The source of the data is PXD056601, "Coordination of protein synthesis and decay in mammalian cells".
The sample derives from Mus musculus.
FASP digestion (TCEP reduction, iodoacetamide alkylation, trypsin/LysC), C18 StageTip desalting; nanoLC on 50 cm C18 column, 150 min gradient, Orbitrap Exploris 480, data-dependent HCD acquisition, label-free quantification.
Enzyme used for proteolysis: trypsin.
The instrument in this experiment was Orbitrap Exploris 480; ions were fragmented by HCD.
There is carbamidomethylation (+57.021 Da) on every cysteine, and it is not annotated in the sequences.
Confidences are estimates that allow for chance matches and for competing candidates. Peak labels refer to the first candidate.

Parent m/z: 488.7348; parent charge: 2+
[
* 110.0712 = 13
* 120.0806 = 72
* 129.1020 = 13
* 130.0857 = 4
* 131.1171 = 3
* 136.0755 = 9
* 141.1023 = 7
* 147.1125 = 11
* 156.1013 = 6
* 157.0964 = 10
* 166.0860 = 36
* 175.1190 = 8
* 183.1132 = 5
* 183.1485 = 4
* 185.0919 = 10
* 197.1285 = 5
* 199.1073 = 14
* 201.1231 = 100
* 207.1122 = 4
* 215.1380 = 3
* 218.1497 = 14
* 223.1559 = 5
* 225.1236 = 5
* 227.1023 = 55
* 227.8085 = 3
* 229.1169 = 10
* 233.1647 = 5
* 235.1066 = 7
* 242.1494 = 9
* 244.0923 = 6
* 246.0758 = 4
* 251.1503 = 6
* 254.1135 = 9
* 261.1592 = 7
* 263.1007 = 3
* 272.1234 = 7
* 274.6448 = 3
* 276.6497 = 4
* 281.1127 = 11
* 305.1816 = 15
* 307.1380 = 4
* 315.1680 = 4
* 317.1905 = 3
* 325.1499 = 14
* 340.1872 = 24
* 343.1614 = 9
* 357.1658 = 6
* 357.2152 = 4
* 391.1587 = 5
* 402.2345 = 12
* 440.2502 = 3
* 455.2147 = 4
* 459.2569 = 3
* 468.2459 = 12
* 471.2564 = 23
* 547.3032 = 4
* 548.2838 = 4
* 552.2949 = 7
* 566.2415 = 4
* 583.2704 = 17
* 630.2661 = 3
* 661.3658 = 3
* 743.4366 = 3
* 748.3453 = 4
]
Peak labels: imm(F) (120.0806), y1 (166.0860), a2 (201.1231), b2 (229.1169), y2-H2O (263.1007), y2 (281.1127), IPE internal (340.1872), y3-H2O (391.1587), b4 (455.2147), PELQ internal (468.2459), PELQD internal (583.2704), y6 (748.3453)
Peptide candidates:
1. DIPELQDF, secure
Elemental formula: C44H65N9O16; Theoretical neutral mass: 975.4549 Da; Precursor mass error: +0.1 ppm; Bond coverage: 4 of 7; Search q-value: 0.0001; Source protein: Acetoacetyl-CoA synthetase (Aacs, Q9D2R0); Protein's organism: Mus musculus; Observed mass: 975.455 Da; Order taken from the database: D1-I2, P3-E4, L5-Q6